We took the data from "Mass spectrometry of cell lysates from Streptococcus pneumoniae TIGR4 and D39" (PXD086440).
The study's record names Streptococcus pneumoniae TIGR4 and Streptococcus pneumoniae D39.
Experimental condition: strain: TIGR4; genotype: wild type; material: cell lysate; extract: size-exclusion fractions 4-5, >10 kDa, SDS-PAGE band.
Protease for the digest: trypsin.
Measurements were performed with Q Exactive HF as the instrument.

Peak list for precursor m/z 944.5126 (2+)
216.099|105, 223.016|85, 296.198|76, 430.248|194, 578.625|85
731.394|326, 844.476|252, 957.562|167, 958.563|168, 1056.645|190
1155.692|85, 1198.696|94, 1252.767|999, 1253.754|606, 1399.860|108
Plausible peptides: {"SQGSEFPVVILPITSASR": "high"}
Calculated mass: 1887.0102 Da; Mass error: +0.2 ppm; Explained intensity: 65%; Protein: ATP-dependent RecD2 DNA helicase (recD2, A0A0H2ZMS3); Species: Streptococcus pneumoniae; Measured neutral mass: 1887.011 Da
Matched peaks:
216.099 b2
731.394 y7
844.476 y8
957.562 y9
958.563 y9 isotope
1056.645 y10
1155.692 y11
1252.767 y12